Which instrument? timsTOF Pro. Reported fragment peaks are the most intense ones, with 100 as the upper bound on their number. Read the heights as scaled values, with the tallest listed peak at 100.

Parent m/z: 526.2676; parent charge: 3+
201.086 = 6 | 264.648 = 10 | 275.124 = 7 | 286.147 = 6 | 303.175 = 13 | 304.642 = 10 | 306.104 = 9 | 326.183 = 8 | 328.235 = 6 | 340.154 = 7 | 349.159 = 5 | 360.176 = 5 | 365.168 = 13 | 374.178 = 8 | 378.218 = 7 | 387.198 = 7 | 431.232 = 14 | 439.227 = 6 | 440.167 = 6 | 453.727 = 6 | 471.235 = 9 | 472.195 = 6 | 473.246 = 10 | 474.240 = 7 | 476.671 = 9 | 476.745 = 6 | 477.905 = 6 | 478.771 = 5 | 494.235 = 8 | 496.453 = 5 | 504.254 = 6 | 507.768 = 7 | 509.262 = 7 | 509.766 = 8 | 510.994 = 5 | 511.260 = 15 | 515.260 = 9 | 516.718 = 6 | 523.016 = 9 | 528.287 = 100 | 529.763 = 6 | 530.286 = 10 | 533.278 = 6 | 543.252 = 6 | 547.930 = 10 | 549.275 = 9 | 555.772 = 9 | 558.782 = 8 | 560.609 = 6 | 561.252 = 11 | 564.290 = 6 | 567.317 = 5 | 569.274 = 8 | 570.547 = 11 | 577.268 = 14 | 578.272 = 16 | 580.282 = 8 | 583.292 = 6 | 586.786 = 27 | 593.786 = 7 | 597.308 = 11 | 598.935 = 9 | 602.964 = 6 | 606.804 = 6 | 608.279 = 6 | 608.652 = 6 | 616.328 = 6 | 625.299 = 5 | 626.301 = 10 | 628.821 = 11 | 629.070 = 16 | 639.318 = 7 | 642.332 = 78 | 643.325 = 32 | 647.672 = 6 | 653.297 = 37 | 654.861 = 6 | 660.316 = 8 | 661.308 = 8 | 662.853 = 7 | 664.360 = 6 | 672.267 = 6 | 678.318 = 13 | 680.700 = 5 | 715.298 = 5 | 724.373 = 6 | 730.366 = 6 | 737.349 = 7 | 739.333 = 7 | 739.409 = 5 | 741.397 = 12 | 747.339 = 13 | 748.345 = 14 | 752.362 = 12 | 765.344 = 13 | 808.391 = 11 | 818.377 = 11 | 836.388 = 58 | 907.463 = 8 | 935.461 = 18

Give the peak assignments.
264.65 = y4++, 286.15 = y2-NH3+, 303.18 = y2+, 374.18 = b6-H2O++, 431.23 = y3+, 439.23 = int VNPQ, 511.26 = y4-NH3+, 528.29 = y4+, 549.28 = a4+, 577.27 = b4+, 625.30 = y5-NH3+, 642.33 = y5+, 660.32 = b5-H2O+, 678.32 = b5+, 724.37 = y6-NH3+, 741.40 = y6+, 747.34 = b6-H2O+, 765.34 = b6+, 808.39 = a7+, 818.38 = b7-H2O+, 836.39 = b7+, 907.46 = a8+, 935.46 = b8+

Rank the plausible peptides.
#1 QRYETSAVNPQQR - 98%

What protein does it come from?
P24 oleosin-like (LOC101492171, A0A1S2XSP2, Cicer arietinum), residues 26 to 38.

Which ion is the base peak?
The ion at m/z 528.287 is y4+, corresponding to the last 4 residues (PQQR), charge 1+.

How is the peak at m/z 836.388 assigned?
m/z 836.388 represents b7+, namely the first 7 residues (QRYETSA), charge 1+.